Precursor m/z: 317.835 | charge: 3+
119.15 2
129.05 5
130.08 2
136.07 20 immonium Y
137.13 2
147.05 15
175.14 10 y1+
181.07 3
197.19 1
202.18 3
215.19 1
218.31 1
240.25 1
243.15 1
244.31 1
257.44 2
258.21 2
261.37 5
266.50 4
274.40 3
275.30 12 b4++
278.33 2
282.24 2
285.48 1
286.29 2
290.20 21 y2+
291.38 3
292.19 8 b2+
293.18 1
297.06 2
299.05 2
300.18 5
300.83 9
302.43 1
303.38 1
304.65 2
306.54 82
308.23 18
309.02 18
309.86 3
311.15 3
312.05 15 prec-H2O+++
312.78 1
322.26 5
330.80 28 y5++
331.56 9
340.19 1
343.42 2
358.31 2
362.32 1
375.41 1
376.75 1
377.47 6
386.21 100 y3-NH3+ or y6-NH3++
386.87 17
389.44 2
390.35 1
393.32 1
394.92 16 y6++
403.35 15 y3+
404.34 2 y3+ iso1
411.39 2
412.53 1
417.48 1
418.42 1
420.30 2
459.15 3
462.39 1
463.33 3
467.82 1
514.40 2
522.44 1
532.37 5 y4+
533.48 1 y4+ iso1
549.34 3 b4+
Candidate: YQKEIDR (very strong)
Formula: C41H66N12O14 | Calculated monoisotopic mass: 950.4821 Da | Backbone bonds with an ion: 6 of 6 | Observed mass: 950.483 Da | Residues the ladder does not order: none

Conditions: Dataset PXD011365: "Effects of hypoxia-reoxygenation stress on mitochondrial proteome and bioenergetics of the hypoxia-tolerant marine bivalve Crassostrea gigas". The specimen is from Magallana gigas. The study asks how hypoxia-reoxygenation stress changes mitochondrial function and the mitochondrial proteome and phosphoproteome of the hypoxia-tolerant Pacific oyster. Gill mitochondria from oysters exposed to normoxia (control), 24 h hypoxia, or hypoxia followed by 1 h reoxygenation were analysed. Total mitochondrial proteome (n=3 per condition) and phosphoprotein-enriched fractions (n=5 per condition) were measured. The sample was digested using trypsin. These are CID spectra. Fragment m/z values are accurate only to about 0.5.